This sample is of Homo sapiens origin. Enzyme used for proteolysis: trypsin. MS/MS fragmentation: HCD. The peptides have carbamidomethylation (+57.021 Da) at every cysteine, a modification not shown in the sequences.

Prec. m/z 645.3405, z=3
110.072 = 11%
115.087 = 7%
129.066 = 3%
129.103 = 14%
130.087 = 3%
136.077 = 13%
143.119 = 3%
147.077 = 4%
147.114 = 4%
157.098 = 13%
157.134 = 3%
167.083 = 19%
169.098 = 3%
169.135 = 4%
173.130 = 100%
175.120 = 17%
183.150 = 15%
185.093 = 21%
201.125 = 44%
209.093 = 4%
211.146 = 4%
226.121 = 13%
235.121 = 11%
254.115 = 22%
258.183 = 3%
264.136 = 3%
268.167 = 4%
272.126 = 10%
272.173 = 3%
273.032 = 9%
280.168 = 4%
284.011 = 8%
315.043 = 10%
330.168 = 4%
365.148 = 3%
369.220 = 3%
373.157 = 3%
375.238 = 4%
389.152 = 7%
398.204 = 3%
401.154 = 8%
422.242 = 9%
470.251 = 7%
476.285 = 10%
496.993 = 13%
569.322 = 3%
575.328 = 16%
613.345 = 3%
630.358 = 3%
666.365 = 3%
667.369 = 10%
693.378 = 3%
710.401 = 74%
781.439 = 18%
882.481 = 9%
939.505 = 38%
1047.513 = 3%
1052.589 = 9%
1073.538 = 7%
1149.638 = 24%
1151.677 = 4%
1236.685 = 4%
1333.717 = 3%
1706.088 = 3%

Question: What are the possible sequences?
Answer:
1. SLEPSSPSPLGTAPHTSLR: confident, 99%

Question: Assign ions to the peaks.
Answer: 175.120 = y1; 375.238 = y3; 476.285 = y4; 613.345 = y5; 710.401 = y6; 781.439 = y7; 882.481 = y8; 939.505 = y9; 470.251 = y9++; 1052.589 = y10; 1149.638 = y11; 575.328 = y11++; 1236.685 = y12; 1333.717 = y13; 667.369 = y13++; 201.125 = b2; 330.168 = b3; 693.378 = y6-NH3; 173.130 = a2; 157.098 = int PS-CO; 167.083 = int PS-H2O; 169.098 = int AP; 183.150 = int PL-CO; 185.093 = int PS; 211.146 = int PL; 235.121 = int PH; 254.115 = int PSS-H2O; 268.167 = int PLG; 272.126 = int PSS; 110.072 = imm(H)

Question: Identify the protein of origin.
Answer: Neuromedin-B (NMB, P08949), residues 60 to 78.

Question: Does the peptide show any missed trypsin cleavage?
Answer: Zero.

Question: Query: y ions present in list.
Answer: y1, y3, y4, y5, y6, y7, y8, y9, y10, y11, y12 and y13.

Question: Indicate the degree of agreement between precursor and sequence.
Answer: By calculation the m/z is 645.3374, which means an error of +4.7 ppm.